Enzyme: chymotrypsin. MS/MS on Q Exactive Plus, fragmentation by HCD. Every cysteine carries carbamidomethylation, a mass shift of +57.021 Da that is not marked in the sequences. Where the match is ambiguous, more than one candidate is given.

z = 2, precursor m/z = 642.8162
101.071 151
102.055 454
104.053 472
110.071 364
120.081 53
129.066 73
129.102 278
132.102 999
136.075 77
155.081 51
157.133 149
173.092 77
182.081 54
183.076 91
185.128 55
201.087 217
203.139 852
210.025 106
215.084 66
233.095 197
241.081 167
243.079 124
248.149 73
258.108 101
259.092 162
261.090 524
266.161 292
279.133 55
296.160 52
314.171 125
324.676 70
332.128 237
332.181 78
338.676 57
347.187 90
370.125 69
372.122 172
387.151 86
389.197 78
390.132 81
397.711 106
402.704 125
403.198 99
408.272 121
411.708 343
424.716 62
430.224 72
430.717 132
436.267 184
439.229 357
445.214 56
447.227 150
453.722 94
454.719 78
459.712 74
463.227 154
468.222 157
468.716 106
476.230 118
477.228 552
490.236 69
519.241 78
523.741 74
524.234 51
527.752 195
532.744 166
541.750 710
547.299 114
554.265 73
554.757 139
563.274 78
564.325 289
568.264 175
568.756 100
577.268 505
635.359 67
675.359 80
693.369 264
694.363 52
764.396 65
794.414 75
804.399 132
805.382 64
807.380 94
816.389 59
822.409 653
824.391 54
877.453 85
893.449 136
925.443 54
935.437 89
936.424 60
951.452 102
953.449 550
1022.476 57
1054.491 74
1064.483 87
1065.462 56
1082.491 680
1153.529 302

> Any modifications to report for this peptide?
None.

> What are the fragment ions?
y1 +L (132.102), y2 +A (203.139), y3 +E (332.181), b2 +HK (266.161), b4 +GI (436.267), b5 +Q (564.325), b6 +E (693.369), b6++ (347.187), b7 +E (822.409), b7++ (411.708), b8 +M (953.449), b8++ (477.228), b9 +E (1082.491), b9++ (541.750), b10 +A (1153.529), b10++ (577.268), y2-H2O (185.128), y3-H2O (314.171), y4-H2O (445.214), b2-H2O (248.149), b5-NH3 (547.299), b6-H2O (675.359), b6-NH3++ (338.676), b7-H2O (804.399), b7-NH3 (805.382), b7-H2O++ (402.704), b7-NH3++ (403.198), b8-H2O (935.437), b8-NH3 (936.424), b8-H2O++ (468.222), b8-NH3++ (468.716), b9-H2O (1064.483), b9-NH3 (1065.462), b9-H2O++ (532.744), b10-H2O++ (568.264), b10-NH3++ (568.756), a4 (408.272), a7 (794.414), a9 (1054.491), EA-CO internal (173.092), EA-H2O internal (183.076), EA internal (201.087), EM-CO internal (233.095), EE-H2O internal (241.081), EM-H2O internal (243.079), QE internal (258.108), EE internal (259.092), EM internal (261.090), MEA internal (332.128), EEM-H2O internal (372.122), QEE internal (387.151), EEM internal (390.132), imm Q (101.071), imm E (102.055), imm M (104.053), imm H (110.071)

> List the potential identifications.
#1 HKGIQEEMEAL | 99%

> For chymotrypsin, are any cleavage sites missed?
Missed cleavages: none.